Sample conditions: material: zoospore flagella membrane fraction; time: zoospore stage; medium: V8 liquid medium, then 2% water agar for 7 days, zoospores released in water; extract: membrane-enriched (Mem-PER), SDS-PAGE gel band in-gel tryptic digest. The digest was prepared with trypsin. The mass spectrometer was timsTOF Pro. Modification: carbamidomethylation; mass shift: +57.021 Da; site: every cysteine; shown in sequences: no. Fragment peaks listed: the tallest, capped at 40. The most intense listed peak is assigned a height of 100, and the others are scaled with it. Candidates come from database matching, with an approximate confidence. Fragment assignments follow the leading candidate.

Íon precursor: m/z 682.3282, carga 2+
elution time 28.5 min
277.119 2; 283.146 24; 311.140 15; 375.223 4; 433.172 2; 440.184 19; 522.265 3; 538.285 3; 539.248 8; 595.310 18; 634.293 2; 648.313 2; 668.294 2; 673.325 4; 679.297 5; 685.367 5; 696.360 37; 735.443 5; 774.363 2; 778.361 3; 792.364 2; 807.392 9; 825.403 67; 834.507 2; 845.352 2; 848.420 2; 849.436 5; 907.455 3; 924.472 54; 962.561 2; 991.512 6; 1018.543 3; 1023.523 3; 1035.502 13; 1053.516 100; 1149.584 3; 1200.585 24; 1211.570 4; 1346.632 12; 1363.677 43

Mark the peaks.
internal FE 277.119
a2 283.146
b2 311.140
y3 375.223
b3 440.184
y4 538.285
b4 539.248
y5 595.310
b5 668.294
precursor-H2O(2+) 673.325
y6 696.360
y7-H2O 807.392
y7 825.403
y8 924.472
y9-H2O 1035.502
y9 1053.516
y10 1200.585

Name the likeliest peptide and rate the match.
YFEVETGYLDK
Assignment confidence: 0.99

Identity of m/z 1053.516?
The identity of the m/z 1053.516 peak is y9: the last 9 residues (EVETGYLDK), charge 1+.

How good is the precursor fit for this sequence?
The calculated m/z equals 682.3245; accordingly, the error equals +5.5 ppm.

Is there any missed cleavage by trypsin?
Zero missed sites.